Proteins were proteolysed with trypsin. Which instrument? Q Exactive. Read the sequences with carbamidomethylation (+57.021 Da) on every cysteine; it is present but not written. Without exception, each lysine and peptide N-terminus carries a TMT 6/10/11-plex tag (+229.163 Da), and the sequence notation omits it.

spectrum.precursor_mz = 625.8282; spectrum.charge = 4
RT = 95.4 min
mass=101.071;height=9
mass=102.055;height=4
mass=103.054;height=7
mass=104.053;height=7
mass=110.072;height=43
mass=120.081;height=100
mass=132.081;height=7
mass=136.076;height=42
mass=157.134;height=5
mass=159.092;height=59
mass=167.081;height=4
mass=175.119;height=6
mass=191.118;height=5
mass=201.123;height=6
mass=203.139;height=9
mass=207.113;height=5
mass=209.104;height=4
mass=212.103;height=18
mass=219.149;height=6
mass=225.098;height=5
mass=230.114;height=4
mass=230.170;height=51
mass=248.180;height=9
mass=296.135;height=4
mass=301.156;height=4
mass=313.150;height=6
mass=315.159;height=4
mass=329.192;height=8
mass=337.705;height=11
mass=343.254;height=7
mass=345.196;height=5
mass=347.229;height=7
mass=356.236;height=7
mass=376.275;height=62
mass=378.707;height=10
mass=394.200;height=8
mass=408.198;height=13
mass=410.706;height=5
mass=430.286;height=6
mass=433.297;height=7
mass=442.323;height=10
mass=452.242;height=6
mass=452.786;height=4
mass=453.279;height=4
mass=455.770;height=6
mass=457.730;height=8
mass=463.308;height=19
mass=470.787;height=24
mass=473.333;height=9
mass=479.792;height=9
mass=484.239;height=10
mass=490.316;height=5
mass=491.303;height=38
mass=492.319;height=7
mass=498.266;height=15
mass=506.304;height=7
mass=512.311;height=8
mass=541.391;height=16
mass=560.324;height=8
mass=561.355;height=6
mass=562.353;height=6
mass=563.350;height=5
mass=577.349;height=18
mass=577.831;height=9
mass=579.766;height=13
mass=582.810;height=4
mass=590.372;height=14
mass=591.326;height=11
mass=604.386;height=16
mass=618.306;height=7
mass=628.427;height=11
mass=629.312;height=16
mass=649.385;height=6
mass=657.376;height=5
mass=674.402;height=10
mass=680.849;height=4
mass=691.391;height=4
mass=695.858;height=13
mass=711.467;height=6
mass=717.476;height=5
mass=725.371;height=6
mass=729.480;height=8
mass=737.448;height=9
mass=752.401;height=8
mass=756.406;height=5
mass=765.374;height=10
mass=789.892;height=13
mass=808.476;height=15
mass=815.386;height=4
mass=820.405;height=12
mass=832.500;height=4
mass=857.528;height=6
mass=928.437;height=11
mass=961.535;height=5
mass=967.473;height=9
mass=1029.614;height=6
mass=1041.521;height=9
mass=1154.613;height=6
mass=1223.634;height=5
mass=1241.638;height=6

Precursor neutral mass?
The expression (m/z − 1.00728) × 4 evaluates to 2499.284 Da.

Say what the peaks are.
102.055: E immonium; 110.072: H immonium; 120.081: F immonium; 136.076: Y immonium; 159.092: W immonium; 201.123: int LS; 209.104: int HA; 212.103: int PN; 225.098: int SH; 230.170: tag ion; 296.135: int SHA; 313.150: int TPN; 329.192: y4-NH3^2; 337.705: y4^2; 345.196: b1; 376.275: y1; 463.308: y2; 560.324: y3-NH3; 577.349: y3; 618.306: b3; 657.376: y4-NH3; 674.402: y4; 680.849: b9-H2O^2; 725.371: b10^2; 765.374: b4; 789.892: b11^2; 928.437: b5; 1041.521: b6; 1154.613: b7; 1223.634: b8-H2O; 1241.638: b8

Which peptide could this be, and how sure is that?
DWSFYLLSHAEFTPNSK
Reliability: 0.99

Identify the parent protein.
Beta-2-microglobulin (B2M, P01888), residues 78 to 94; it is shared, with other genes numbering 3.